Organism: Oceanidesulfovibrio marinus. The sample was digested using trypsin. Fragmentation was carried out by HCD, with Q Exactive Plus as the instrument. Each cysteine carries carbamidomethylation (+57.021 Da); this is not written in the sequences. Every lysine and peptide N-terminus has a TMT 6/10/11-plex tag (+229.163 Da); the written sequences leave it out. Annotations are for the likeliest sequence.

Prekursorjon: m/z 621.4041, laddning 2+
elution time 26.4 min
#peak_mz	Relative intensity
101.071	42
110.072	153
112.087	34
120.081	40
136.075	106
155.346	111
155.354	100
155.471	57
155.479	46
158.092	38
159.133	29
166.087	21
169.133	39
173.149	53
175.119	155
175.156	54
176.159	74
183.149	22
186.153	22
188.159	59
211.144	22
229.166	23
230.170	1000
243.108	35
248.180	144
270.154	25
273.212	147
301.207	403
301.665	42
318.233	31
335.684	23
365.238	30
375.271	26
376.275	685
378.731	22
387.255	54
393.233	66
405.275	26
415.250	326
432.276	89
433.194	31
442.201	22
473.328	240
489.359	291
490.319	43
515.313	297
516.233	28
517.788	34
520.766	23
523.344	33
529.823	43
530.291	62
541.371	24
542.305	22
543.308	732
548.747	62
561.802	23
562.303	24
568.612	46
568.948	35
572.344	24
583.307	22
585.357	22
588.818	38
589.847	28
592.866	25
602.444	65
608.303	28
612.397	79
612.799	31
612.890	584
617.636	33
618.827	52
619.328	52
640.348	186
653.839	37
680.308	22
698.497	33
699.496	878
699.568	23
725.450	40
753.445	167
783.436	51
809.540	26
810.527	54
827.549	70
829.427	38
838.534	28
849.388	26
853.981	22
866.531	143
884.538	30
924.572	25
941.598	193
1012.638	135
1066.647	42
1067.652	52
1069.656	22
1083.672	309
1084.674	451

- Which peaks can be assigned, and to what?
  {"immonium Q": 101.071, "internal-PI-CO": 183.149, "internal-PI": 211.144, "cleaved tag": 230.170, "internal-NQ": 243.108, "a1": 273.212, "b1": 301.207, "y1": 376.275, "a2": 387.255, "b2": 415.250, "y2": 489.359, "a3": 515.313, "b3": 543.308, "y3": 602.444, "precursor-H2O++": 612.397, "precursor-NH3++": 612.890, "y4": 699.496, "a5": 725.450, "b5": 753.445, "y5-NH3": 810.527, "y5": 827.549, "a6": 838.534, "b6": 866.531, "y6-NH3": 924.572, "y6": 941.598}

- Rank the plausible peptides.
  ANQPILK
Estimated probability: 99%

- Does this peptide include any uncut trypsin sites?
  No missed cleavages.

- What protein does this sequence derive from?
  ATP phosphoribosyltransferase (hisG, A0A6P1ZJL5), residues 2 to 8.